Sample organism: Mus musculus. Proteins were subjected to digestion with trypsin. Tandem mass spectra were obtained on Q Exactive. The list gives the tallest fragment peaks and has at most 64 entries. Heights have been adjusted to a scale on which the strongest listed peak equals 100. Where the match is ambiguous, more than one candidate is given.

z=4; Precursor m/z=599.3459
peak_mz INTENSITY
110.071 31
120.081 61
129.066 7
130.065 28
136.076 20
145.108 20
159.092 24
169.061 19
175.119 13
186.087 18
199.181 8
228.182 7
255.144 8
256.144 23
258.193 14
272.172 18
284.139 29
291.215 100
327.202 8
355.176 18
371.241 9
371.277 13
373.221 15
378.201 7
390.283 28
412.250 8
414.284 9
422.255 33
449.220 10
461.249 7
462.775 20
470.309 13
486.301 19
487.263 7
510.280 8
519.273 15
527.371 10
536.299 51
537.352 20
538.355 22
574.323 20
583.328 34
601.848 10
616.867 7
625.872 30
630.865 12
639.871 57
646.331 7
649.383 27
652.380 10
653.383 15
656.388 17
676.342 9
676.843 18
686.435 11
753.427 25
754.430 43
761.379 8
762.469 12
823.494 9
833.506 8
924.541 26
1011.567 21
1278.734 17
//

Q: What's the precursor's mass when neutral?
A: Multiplying (m/z − 1.00728) by 4 gives a neutral mass of 2393.354 Da.

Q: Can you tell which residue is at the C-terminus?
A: That is lysine (K).

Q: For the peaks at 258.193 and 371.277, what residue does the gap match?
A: The difference is 113.084, which corresponds to leucine or isoleucine (L/I), residue mass 113.084.

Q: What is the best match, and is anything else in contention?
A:
1. [+144.1021]-LLPAFHTPSGIPWALLNMK[+144.1021]: 99%

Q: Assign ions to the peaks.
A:
291.215 → y_1
422.255 → y_2
536.299 → y_3
649.383 → y_4
762.469 → y_5
833.506 → y_6
258.193 → b_1
371.277 → b_2
686.435 → b_5
823.494 → b_6
412.250 → b_6++
924.541 → b_7
462.775 → b_7++
583.328 → b_10++
1278.734 → b_11
639.871 → b_11++
519.273 → y_3-NH3
373.221 → y_5-NH3++
574.323 → b_10-H2O++
630.865 → b_11-H2O++
256.144 → int(PW-CO)
284.139 → int(PW)
355.176 → int(PWA)
110.071 → immonium H
120.081 → immonium F
159.092 → immonium W
145.108 → intact tag

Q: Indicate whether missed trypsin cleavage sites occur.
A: None present.

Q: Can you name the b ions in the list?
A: b1, b2, b5, b6, b7, b10 and b11.

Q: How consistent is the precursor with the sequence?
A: The theoretical value, m/z 599.3457, yields a relative error of +0.3 ppm.